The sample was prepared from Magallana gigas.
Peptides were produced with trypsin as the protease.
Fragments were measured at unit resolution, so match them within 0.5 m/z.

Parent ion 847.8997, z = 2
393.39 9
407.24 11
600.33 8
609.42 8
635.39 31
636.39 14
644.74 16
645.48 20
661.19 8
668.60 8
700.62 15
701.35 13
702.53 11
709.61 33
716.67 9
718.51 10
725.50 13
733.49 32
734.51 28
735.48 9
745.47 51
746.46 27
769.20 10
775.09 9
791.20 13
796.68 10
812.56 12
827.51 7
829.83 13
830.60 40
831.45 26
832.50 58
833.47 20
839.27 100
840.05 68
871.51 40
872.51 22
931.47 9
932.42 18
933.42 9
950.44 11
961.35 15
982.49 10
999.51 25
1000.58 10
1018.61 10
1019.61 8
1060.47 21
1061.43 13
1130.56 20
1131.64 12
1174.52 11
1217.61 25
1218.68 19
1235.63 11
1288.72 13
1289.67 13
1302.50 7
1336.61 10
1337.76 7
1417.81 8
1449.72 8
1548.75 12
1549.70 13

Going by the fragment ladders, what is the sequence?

Precursor neutral mass is 1693.785 Da (m/z 847.8997, charge state 2+).

Reading from the C-terminal end, the y series starts at water plus a proton (19.018):
y? 393.39: +374.37 = a gap, left open
y? 635.39: +242.00 = tentatively E + L/I, or K/Q + N, order unknown
y? 871.51: +236.12 = tentatively H + V, order unknown
y? 999.51: +128.00 = K/Q
y? 1130.56: +131.05 = M
y? 1217.61: +87.05 = S
y? 1288.72: +71.11 = A
y? 1417.81: +129.09 = E
Beyond the last y ion, up to the whole peptide (MH+): 276.98 = tentatively N + Y, order unknown

Here is the b series, read from the N-terminus and starting from a proton (1.007):
b? 407.24: +406.23 = a gap, left open
b? 961.35: +554.11 = a gap, left open
b? 1060.47: +99.12 = V
b? 1174.52: +114.05 = N
b? 1302.50: +127.98 = K/Q
b? 1449.72: +147.22 = F
b? 1548.75: +99.03 = V
Last b ion to MH+ minus water: 128.03 = K/Q

The complement of y 871.51 lies 137.06 from b 961.35: H

Partial sequence: [gap 276.98]EASM(K/Q)HVN(K/Q)FV(K/Q).

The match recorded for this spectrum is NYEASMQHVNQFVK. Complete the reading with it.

276.98 Da is NY, whose residues add up to 277.106.
Calculated mass 1693.788 Da; observed 1693.785 Da.

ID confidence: high, 99%
Assigned peaks: 393.39: y3, 635.39: y5, 871.51: y7, 999.51: y8, 1130.56: y9, 1217.61: y10, 609.42: y10^2, 1288.72: y11, 644.74: y11^2, 1417.81: y12, 709.61: y12^2, 407.24: b3, 961.35: b8, 1060.47: b9, 1174.52: b10, 1302.50: b11, 1449.72: b12, 725.50: b12^2, 1548.75: b13, 982.49: y8-NH3, 839.27: parent-H2O^2, 636.39: y5 M+1, 872.51: y7 M+1, 1000.58: y8 M+1, 1061.43: b9 M+1, 1131.64: y9 M+1, 1218.68: y10 M+1, 1289.67: y11 M+1, 1549.70: b13 M+1